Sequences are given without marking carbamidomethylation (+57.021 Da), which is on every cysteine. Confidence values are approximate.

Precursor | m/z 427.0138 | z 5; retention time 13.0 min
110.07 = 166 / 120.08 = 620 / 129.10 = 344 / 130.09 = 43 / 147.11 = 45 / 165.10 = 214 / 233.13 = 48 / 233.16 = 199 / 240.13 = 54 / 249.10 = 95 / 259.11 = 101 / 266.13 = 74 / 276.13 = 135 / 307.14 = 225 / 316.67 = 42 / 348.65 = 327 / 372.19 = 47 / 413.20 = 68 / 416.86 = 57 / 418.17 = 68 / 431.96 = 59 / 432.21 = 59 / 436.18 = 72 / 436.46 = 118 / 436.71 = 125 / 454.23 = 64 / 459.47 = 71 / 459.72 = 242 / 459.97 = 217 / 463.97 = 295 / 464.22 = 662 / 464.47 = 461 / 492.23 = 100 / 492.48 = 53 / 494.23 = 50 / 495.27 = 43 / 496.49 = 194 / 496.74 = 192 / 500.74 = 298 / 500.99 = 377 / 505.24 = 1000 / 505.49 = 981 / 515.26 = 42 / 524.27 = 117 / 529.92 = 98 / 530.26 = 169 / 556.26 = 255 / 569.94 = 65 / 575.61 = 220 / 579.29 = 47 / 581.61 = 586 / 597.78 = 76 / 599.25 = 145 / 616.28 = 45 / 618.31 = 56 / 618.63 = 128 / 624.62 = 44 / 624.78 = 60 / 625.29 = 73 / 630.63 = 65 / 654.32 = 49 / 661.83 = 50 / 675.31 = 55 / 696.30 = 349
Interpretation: LFQHQKTHTGEKPYECK 99%
Mods: only the fixed ones
Chemical formula: C94H143N27O28S
Mass error: +0.4 ppm
Matched peaks:
110.07: imm(H)
120.08: imm(F)
129.10: y1-H2O
130.09: y1-NH3
147.11: y1
233.16: a2
307.14: y2
348.65: y5++
413.20: int(FQH)
416.86: y10+++
418.17: y3-H2O
436.18: y3
495.27: int(HQKT)
556.26: y9++
581.61: y14+++
599.25: y4
624.78: y10++
625.29: y10++ iso1
654.32: b11++
675.31: y11++
696.30: y5

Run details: Sample conditions: run type: standard. Fragmentation: HCD. The peptides are synthetic standards.